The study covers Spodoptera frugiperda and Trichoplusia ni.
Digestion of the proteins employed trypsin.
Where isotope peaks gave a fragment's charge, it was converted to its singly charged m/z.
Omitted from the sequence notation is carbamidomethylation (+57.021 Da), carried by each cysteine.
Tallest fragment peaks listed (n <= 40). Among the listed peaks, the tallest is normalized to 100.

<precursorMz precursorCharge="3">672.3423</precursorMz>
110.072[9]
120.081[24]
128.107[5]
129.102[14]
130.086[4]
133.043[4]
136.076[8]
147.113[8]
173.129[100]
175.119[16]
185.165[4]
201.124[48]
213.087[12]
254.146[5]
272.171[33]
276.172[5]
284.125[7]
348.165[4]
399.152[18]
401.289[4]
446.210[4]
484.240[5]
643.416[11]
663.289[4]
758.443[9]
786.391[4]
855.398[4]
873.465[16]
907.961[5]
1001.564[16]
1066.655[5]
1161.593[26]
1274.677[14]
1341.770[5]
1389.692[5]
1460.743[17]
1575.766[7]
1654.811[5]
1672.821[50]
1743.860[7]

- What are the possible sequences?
  1. SIAAPDADLCKDDLELLR | high

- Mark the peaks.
  175.119 (y1); 401.289 (y3); 643.416 (y5); 758.443 (y6); 873.465 (y7); 1001.564 (y8); 1161.593 (y9); 1274.677 (y10); 1460.743 (y12); 1575.766 (y13); 1672.821 (y14); 1743.860 (y15); 907.961 (y16²⁺); 201.124 (b2); 1654.811 (y14-H2O); 173.129 (a2); 213.087 (int PD); 284.125 (int APD); 399.152 (int PDAD); 133.043 (imm C(cam))